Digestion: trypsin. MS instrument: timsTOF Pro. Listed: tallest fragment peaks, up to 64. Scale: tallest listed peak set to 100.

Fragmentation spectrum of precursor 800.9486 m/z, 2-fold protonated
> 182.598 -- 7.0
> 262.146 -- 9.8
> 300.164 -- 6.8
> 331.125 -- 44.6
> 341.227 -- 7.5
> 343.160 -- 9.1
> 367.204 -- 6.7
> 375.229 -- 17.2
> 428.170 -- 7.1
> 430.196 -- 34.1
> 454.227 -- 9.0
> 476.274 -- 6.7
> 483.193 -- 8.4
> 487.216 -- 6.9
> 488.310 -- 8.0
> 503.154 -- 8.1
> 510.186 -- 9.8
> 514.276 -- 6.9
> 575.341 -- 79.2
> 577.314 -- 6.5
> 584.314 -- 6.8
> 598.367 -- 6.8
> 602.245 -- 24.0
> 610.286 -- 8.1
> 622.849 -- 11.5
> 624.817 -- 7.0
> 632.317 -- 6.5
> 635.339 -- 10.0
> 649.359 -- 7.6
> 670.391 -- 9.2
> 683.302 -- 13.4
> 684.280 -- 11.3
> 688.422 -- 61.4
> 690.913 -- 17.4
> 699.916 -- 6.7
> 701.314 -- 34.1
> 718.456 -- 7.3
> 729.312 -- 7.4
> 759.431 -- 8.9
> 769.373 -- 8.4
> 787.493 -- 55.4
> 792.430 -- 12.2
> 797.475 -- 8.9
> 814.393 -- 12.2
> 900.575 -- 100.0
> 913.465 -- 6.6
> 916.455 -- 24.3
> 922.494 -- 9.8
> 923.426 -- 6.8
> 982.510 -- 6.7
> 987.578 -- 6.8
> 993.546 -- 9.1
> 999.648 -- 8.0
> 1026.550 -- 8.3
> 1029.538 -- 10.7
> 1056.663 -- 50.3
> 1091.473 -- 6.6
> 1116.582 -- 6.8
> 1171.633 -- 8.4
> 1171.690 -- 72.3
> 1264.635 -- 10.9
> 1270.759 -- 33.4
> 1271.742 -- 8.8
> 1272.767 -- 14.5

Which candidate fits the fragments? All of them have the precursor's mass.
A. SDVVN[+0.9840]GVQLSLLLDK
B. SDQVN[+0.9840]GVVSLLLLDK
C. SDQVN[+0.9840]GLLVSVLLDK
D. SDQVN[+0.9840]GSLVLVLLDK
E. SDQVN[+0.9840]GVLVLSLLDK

Option: E; peptide: SDQVN[+0.9840]GVLVLSLLDK. Matched b and y fragment ions: 5 for A, 12 for B, 10 for C, 10 for D and 18 for E.

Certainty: 0.99
Labelled peaks: b3 at 331.125, internal-DQV at 343.160, y3 at 375.229, b4 at 430.196, y4 at 488.310, y5 at 575.341, b6 at 602.245, b7-H2O at 683.302, b7-NH3 at 684.280, y6 at 688.422, y13-H2O 2+ at 690.913, y13 2+ at 699.916, b7 at 701.314, y7 at 787.493, precursor-NH3 2+ at 792.430, b8 at 814.393, y8 at 900.575, b9 at 913.465, y9 at 999.648, b10 at 1026.550, y10 at 1056.663, y11 at 1171.690, y12 at 1270.759